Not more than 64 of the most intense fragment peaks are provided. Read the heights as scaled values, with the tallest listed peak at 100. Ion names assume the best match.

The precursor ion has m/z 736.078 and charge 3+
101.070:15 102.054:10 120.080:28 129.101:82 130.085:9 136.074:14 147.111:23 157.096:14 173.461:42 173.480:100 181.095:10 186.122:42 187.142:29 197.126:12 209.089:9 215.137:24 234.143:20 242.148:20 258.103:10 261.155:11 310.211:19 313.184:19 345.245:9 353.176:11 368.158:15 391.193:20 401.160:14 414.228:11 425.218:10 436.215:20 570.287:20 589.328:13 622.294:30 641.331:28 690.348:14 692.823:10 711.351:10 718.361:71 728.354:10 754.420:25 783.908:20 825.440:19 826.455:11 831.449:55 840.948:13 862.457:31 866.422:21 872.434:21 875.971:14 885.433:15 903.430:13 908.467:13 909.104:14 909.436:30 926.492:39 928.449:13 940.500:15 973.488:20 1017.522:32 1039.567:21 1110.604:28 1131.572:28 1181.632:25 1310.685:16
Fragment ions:
147.111 y1
261.155 y2
570.287 y5
641.331 y6
754.420 y7
825.440 y8
926.492 y9
1039.567 y10
1110.604 y11
1181.632 y12
1310.685 y13
783.908 y16^2+
875.971 y18^2+
215.137 b2
129.101 y1-H2O
130.085 y1-NH3
831.449 y17-H2O^2+
197.126 b2-H2O
310.211 b3-H2O
187.142 a2
242.148 int(AIG)
313.184 int(LQA)
414.228 int(TLQA)
101.070 immonium Q
102.054 immonium E
Interpretation: ITLQAIGAQEAALTAIAAHTNK [0.90]
Modifications: none; Elemental formula: C96H164N28O31; Calculated monoisotopic mass: 2205.2117 Da; Share of listed intensity explained: 42%; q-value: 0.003; Species: Labeo rohita; Residues the ladder does not order: I1-T2, L3-Q4, A5-I6, G7-Q9, A18-T20

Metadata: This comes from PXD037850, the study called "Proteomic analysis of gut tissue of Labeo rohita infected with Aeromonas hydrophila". The sample was prepared from Labeo rohita. Conditions of this sample: material: intestine tissue; treatment: vehicle (PBS injection); time: 48 hours post infection. Enzyme: trypsin. The peptide ions were fragmented by HCD; the mass spectrometer was Orbitrap Fusion.